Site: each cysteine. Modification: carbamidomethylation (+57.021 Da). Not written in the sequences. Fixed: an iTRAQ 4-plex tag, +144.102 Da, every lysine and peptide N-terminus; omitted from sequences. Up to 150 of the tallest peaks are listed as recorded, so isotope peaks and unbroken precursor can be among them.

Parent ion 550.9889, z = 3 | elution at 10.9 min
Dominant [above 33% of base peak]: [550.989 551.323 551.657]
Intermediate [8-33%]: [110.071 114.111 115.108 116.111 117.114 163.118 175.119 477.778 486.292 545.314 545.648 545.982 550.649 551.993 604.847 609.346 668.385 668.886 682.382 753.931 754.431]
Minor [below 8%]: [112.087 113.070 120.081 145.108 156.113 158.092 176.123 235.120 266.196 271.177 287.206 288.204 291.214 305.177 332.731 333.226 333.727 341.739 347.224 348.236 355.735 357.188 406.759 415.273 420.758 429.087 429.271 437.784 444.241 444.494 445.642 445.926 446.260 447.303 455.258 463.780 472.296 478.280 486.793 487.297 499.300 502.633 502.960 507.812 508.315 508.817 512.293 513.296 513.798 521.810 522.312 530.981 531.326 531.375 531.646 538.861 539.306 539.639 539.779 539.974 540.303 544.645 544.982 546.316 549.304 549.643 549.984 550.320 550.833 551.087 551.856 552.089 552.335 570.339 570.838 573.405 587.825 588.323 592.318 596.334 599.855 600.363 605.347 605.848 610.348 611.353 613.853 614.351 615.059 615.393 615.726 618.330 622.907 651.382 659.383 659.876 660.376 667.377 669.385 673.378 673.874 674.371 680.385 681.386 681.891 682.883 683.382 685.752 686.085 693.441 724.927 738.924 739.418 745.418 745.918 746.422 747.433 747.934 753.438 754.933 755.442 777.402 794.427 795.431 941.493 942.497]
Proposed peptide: KRHFNAPSHIR
Confidence in the match: high, 99%
Not ruled out: n/a
Elemental formula: C68[13C]6H119N25[15N]2O16 | Monoisotopic mass: 1649.9470 Da | Explained intensity: 69% | Backbone bonds with an ion: 9 of 10 | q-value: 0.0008 | Source protein: Large ribosomal subunit protein uL24 (RPL26, P61254) | Location: 16-26 | Taxon: Homo sapiens | Measured neutral mass: 1649.945 Da | Stretches of unproven order: K1-R2
Explained peaks:
- 175.12: y1
- 288.20: y2
- 512.29: y4
- 609.35: y5
- 305.18: y5²⁺
- 680.39: y6
- 794.43: y7
- 941.49: y8
- 539.78: y9²⁺
- 573.41: b2
- 287.21: b2²⁺
- 355.74: b3²⁺
- 429.27: b4²⁺
- 486.29: b5²⁺
- 521.81: b6²⁺
- 570.34: b7²⁺
- 613.85: b8²⁺
- 682.38: b9²⁺
- 738.92: b10²⁺
- 158.09: y1-NH3
- 271.18: y2-NH3
- 592.32: y5-NH3
- 777.40: y7-NH3
- 693.44: b3-NH3
- 347.22: b3-NH3²⁺
- 420.76: b4-NH3²⁺
- 477.78: b5-NH3²⁺
- 513.30: b6-NH3²⁺
- 604.85: b8-H2O²⁺
- 673.38: b9-H2O²⁺
- 673.87: b9-NH3²⁺
- 544.98: precursor-H2O³⁺
- 545.31: precursor-NH3³⁺
- 550.99: precursor³⁺
- 110.07: imm(H)
- 112.09: imm(R-NH3)
- 120.08: imm(F)
- 145.11: tag ion
- 114.11: reporter ion
- 115.11: reporter ion
- 116.11: reporter ion
- 117.11: reporter ion
- 176.12: y1 isotope
- 478.28: b5-NH3²⁺ isotope
- 486.79: b5²⁺ isotope
- 487.30: b5²⁺ 2nd isotope
- 513.80: b6-NH3²⁺ isotope
- 522.31: b6²⁺ isotope
- 545.65: precursor-NH3³⁺ isotope
- 545.98: precursor-NH3³⁺ 2nd isotope
- 546.32: precursor-NH3³⁺ 3rd isotope
- 551.32: precursor³⁺ isotope
- 551.66: precursor³⁺ 2nd isotope
- 551.99: precursor³⁺ 3rd isotope
- 570.84: b7²⁺ isotope
- 605.35: b8-H2O²⁺ isotope
- 605.85: b8-H2O²⁺ 2nd isotope
- 610.35: y5 isotope
- 611.35: y5 2nd isotope
- 614.35: b8²⁺ isotope
- 674.37: b9-NH3²⁺ isotope
- 681.39: y6 isotope
- 682.88: b9²⁺ isotope
- 683.38: b9²⁺ 2nd isotope
- 795.43: y7 isotope
- 942.50: y8 isotope

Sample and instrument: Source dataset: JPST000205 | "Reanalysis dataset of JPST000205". Taxon: Homo sapiens. The sample: strain: HCT116; material: cells; health: colorectal cancer; itraq mix: metastatic clone (116, 117) vs non-metastatic parent clone (114, 115). The protease here was trypsin. The mass spectrometer used for acquisition was LTQ Orbitrap Velos.